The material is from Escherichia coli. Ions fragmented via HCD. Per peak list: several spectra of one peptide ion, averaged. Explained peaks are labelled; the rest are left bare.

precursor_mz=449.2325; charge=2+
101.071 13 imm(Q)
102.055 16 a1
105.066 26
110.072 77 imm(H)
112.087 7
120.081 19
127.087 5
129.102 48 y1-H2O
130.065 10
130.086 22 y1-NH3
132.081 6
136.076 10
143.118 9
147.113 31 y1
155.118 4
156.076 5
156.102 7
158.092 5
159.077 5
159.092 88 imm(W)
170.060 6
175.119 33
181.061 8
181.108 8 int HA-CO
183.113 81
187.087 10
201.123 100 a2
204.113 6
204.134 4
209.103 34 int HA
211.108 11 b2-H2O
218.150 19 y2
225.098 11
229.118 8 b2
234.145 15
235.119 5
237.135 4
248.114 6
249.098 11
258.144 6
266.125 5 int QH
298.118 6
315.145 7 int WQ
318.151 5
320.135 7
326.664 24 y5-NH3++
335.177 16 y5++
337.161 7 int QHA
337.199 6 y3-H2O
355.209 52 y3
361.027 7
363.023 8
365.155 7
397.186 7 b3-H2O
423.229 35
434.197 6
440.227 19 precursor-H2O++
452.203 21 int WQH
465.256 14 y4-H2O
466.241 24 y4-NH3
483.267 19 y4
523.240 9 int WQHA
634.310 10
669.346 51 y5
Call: EVWQHAK
ID confidence: very strong
Other possibilities: none close
Modifications: none
Intensity explained: 64%
Bond coverage: 5 of 6
Source protein: Corrinoid adenosyltransferase (btuR, P0A9H5)
Position in protein: 107-113